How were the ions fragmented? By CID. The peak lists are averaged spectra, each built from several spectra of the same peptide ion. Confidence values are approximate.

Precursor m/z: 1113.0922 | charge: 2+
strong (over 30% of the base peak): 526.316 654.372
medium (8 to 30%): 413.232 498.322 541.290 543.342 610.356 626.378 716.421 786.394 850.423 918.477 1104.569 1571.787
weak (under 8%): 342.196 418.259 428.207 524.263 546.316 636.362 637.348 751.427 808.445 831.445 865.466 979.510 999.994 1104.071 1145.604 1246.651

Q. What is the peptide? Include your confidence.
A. LIDALQPGGNTNISDGLQTGLK
Confidence: 99%
Alternative assignments: n/a

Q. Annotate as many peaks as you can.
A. 418.259 -> y4+, 546.316 -> y5+, 716.421 -> y7+, 831.445 -> y8+, 918.477 -> y9+, 1145.604 -> y11+, 1246.651 -> y12+, 1571.787 -> y16+, 786.394 -> y16++, 850.423 -> y17++, 999.994 -> y20++, 342.196 -> b3+, 413.232 -> b4+, 526.316 -> b5+, 654.372 -> b6+, 751.427 -> b7+, 808.445 -> b8+, 865.466 -> b9+, 979.510 -> b10+, 636.362 -> b6-H2O+, 637.348 -> b6-NH3+, 498.322 -> a5+, 626.378 -> a6+, 1104.071 -> p-H2O++, 1104.569 -> p-NH3++, 428.207 -> int. DALQ

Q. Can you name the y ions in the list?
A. y4, y5, y7, y8, y9, y11, y12, y16, y17 and y20.

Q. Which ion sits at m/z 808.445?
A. m/z 808.445: b8+, the first 8 residues (LIDALQPG), charge 1+.